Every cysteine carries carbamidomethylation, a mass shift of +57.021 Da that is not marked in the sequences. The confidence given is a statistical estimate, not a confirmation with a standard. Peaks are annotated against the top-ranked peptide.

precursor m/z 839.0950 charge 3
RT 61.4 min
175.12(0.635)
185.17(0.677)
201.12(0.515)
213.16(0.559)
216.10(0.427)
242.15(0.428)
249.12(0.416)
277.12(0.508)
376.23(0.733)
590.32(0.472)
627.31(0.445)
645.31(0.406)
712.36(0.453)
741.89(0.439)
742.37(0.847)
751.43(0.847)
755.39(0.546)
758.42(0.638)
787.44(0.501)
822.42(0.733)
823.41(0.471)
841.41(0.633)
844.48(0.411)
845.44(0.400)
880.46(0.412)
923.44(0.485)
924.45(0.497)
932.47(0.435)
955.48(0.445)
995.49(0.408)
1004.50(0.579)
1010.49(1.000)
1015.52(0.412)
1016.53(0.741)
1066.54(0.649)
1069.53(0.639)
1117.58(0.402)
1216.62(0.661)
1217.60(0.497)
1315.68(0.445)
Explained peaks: y5 590.32, y7 +TM 822.42, y8 +T 923.44, y9 +S 1010.49, b2 +EF 277.12, b7-H2O 742.37, a2 249.12
Assignment: EFIATTPSITTETISTTMENSLK, probability 60% / another sequence or form, probability 40%

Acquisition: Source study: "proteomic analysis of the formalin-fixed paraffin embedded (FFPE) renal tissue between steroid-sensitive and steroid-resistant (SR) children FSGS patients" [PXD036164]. Sample origin: Homo sapiens. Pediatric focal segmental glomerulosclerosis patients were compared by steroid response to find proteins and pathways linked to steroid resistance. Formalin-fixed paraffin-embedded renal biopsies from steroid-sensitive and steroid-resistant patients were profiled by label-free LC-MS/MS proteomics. Sample details: material: kidney biopsy, formalin-fixed paraffin-embedded; clinical group: focal segmental glomerulosclerosis (children). Digest: trypsin. Instrument: Q Exactive HF (fragmentation by HCD).